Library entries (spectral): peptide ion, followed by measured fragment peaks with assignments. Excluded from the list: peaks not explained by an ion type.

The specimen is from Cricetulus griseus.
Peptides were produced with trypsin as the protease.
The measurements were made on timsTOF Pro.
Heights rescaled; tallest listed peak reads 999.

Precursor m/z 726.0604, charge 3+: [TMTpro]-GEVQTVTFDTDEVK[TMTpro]
120.082  929 [imm. F] / 451.320  711 [y(1)] / 491.279  444 [b(2)] / 550.388  410 [y(2)] /
562.349  288 [a(3)] / 590.346  774 [b(3)] / 679.426  283 [y(3)] / 718.402  817 [b(4)] /
794.456  315 [y(4)] / 801.440  542 [b(5)-H2O] / 819.455  999 [b(5)] / 895.506  329 [y(5)] /
918.526  244 [b(6)] / 1001.562  99 [b(7)-H2O] / 1010.540  204 [y(6)] / 1019.571  218 [b(7)]
Probability: 99%

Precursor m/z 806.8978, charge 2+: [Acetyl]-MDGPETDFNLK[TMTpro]
104.055  124 [imm. M] / 120.081  361 [imm. F] / 146.064  565 [a(1)] / 399.152  90 [DGPE internal] /
443.175  184 [PETD internal] / 451.317  829 [y(1)] / 564.407  552 [y(2)] / 572.199  92 [b(5)] /
625.838  144 [y(8)-NH3++] / 678.449  999 [y(3)] / 825.515  751 [y(4)] / 940.546  504 [y(5)] /
1024.582  128 [y(6)-NH3] / 1041.591  151 [y(6)] / 1152.619  116 [y(7)-H2O] / 1249.683  83 [y(8)-H2O] /
1422.712  193 [y(10)-NH3]
Probability: 99%